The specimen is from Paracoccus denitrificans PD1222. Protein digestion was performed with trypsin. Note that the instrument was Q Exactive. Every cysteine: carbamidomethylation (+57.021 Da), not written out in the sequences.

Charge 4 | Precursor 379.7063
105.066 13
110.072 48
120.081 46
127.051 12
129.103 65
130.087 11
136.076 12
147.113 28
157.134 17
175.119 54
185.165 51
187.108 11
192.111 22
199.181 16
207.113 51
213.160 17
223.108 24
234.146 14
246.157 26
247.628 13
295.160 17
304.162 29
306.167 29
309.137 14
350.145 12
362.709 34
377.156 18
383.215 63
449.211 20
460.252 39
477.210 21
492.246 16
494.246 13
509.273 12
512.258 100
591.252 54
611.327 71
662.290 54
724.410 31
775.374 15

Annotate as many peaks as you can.
110.072 imm(H)
175.119 y1
185.165 internal LV-CO
192.111 y3++
213.160 internal LV
246.157 y2
247.628 y4-H2O++
306.167 y5++
362.709 y6++
377.156 b3-H2O
383.215 y3
477.210 b4-NH3
494.246 y4-H2O
512.258 y4
591.252 b5-NH3
611.327 y5
662.290 b6-NH3
724.410 y6
775.374 b7-NH3

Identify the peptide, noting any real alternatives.
- QEHVNALLVEHAR, probability 0.99

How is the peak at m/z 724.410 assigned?
m/z 724.410 is assigned as y6, that is, the last 6 residues (LVEHAR), charge 1+.

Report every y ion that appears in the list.
y1, y2, y3, y4, y5 and y6.